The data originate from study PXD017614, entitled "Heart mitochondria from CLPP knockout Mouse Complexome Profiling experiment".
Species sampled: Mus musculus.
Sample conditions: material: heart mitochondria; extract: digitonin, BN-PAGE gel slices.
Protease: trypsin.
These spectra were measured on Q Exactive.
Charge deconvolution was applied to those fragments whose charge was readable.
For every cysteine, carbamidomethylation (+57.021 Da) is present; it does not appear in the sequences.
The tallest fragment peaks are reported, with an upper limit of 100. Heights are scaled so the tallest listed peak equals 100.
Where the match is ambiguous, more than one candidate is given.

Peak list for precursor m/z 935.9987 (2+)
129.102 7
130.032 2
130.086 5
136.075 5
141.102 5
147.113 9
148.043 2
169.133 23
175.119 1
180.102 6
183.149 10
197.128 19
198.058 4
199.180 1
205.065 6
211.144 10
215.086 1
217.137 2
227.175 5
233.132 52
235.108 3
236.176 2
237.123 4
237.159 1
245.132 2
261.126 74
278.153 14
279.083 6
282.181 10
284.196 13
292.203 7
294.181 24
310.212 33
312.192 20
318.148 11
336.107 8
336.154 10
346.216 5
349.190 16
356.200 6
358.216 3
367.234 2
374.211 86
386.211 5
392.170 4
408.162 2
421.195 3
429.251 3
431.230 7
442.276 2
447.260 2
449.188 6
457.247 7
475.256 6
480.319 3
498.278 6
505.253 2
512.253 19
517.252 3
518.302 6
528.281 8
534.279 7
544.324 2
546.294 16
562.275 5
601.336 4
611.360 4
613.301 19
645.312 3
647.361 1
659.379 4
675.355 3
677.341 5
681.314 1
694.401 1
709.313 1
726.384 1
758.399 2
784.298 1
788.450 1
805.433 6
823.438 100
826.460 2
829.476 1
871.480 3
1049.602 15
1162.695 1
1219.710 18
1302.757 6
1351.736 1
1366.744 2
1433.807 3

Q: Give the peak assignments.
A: 147.11 is y1 +K; 278.15 is y2 +M; 349.19 is y3 +A; 512.25 is y4 +Y; 613.30 is y5 +T; 726.38 is y6 +L; 823.44 is y7 +P; 1049.60 is y9 +LL; 1162.70 is y10 +L; 1219.71 is y11 +G; 1366.74 is y12 +M(+15.99); 261.13 is b2 +M(+15.99)L; 374.21 is b3 +L; 505.25 is b4 +M; 709.31 is b6 +M(+15.99)G; 129.10 is y1-H2O; 130.09 is y1-NH3; 805.43 is y7-H2O; 1302.76 is y12-CH4SO; 197.13 is b2-CH4SO; 310.21 is b3-CH4SO; 356.20 is b3-H2O; 645.31 is b6-CH4SO; 871.48 is b8-CH4SO; 233.13 is a2; 346.22 is a3; 681.31 is a6; 183.15 is int. LP-CO; 199.18 is int. LL-CO; 205.07 is int. M(+15.99)G; 211.14 is int. LP; 217.14 is int. LM-CO; 227.18 is int. LL; 235.11 is int. YA; 245.13 is int. LM; 279.08 is int. MM(+15.99); 284.20 is int. GLL; 294.18 is int. PLT-H2O; 312.19 is int. PLT; 318.15 is int. M(+15.99)GL; 336.11 is int. MM(+15.99)G; 336.15 is int. TYA; 358.22 is int. LLM; 392.17 is int. LMM(+15.99); 431.23 is int. M(+15.99)GLL; 449.19 is int. LMM(+15.99)G; 475.26 is int. PLTY; 546.29 is int. PLTYA; 136.08 is immonium Y

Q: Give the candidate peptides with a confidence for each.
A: M(+15.99)LLMM(+15.99)GLLLPLTYAMK, near certain, 99%

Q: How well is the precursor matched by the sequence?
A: Taking 935.9993 as the calculated m/z, the error equals -0.6 ppm.

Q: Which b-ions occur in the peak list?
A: b2, b3, b4 and b6.

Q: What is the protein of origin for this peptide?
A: Cytochrome c1, heme protein, mitochondrial (Cyc1, Q9D0M3), residues 292 to 307.

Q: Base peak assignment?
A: Peak at m/z 823.438, assigned y7: the last 7 residues (PLTYAMK), charge 1+.